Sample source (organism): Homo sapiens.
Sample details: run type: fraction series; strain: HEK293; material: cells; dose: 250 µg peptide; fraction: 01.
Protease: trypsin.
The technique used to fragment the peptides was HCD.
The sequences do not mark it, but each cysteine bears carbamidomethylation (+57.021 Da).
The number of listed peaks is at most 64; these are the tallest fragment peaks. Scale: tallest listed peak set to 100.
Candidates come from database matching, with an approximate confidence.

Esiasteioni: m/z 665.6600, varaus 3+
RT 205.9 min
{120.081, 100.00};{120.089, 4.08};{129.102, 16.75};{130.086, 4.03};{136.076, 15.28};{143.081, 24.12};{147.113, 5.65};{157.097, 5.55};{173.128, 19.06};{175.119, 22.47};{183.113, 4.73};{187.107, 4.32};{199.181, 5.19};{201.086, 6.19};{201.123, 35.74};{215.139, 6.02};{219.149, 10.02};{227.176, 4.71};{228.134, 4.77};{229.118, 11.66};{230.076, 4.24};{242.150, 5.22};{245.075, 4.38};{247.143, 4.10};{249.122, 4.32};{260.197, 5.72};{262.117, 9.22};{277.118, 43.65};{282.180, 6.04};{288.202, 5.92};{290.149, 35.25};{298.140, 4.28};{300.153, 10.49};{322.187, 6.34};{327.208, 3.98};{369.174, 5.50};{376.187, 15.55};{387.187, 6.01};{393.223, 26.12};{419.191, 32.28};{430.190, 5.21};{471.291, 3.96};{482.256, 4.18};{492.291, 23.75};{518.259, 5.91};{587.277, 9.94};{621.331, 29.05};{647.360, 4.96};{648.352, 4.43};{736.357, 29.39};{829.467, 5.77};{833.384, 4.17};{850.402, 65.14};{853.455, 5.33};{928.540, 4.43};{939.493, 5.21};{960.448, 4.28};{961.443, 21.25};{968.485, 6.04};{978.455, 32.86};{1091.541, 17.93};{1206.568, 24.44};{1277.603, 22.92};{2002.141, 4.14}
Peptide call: (carb)-VFEVSLADLQNDEVAFR
P(correct): 0.99
Also possible: n/a
Formula: C88H135N23O30 | Calculated mass: 1993.9745 Da | Protein match: Small ribosomal subunit protein eS1 (RPS3A, P61247) | Protein positions: 66-82 | Taxon: Homo sapiens | Precursor neutral mass: 1993.958 Da
Marked peaks: immonium F 120.081 | b1 143.081 | int. SL-28 173.128 | y1 175.119 | int. SL-18 183.113 | int. VS 187.107 | int. SL 201.123 | int. EV 229.118 | int. ND 230.076 | int. LQ 242.150 | int. DE 245.075 | int. FE-28 249.122 | int. FE 277.118 | b2 290.149 | int. LAD 300.153 | y2 322.187 | int. FEV 376.187 | int. SLAD 387.187 | y3 393.223 | b3 419.191 | y4 492.291 | b4 518.259 | b5-18 587.277 | y5 621.331 | y6 736.357 | y7-17 833.384 | y7 850.402 | y8-18 960.448 | y8-17 961.443 | y8 978.455 | y9 1091.541 | y10 1206.568 | y11 1277.603